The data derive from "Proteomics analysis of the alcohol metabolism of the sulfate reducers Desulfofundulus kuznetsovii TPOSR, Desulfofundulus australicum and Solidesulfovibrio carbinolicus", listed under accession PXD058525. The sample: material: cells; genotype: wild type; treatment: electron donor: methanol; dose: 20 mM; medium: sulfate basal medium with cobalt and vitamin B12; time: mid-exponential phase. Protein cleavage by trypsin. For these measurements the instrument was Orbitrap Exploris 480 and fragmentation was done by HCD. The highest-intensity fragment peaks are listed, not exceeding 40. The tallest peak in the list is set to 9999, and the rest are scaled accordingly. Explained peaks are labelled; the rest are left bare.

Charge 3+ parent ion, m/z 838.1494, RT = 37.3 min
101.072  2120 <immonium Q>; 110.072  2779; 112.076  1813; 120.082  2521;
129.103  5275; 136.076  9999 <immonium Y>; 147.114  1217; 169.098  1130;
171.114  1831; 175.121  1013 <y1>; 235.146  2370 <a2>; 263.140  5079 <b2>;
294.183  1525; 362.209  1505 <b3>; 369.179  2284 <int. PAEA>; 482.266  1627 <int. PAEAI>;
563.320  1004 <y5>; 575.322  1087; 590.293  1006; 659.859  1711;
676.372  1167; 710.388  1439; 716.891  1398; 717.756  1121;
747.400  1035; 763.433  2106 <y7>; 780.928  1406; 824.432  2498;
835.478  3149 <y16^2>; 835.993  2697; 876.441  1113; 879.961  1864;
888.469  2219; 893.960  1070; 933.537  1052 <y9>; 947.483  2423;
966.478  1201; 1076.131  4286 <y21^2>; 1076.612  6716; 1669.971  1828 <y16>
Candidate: VYVPAEAIPKVQNGLGISILSTSR (90%)
Formula: C113H190N30O34 | Calculated mass: 2511.4061 Da | Error: +8.1 ppm | Protein match: Small ribosomal subunit protein uS8 (rpsH, A0A4P6I3H3) | Observed mass: 2511.426 Da